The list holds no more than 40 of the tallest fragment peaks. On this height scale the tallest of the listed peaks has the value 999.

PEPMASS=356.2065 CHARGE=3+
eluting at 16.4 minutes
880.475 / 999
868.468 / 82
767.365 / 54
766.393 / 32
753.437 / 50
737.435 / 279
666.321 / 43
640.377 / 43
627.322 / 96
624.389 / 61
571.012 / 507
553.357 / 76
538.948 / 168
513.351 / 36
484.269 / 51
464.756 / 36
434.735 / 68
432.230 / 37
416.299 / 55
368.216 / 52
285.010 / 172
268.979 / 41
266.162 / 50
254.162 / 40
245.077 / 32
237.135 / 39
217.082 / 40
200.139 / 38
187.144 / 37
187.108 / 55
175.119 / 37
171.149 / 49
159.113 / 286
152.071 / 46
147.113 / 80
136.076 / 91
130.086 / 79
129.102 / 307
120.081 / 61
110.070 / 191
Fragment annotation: immonium H = 110.07, y1-H2O = 129.10, y1-NH3 = 130.09, y1 = 147.11, a2 = 171.15, y3-NH3++ = 200.14, y6-H2O++ = 368.22, y3 = 416.30, y7++ = 434.74, y8++ = 484.27, y4 = 553.36, y5 = 624.39, y6 = 753.44, y7 = 868.47
Best match: VVDEAHRLK 99%
Modified residues: none | Error: +4.3 ppm | Explained intensity: 27% | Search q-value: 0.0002 | Order not shown by the fragments: R7-L8

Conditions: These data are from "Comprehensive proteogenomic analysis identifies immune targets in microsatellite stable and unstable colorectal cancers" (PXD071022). The sample analysed here came from Homo sapiens. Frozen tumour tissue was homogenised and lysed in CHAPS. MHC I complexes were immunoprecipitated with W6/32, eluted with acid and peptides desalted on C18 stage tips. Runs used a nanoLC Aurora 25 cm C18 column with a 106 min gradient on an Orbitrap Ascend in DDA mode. Experimental condition: material: primary tumor tissue (colon); clinical group: colorectal adenocarcinoma; extract: HLA class I peptides (W6/32 immunoprecipitation). These peptides were analyzed without prior protease digestion. The mass spectrometer used for acquisition was Orbitrap Ascend.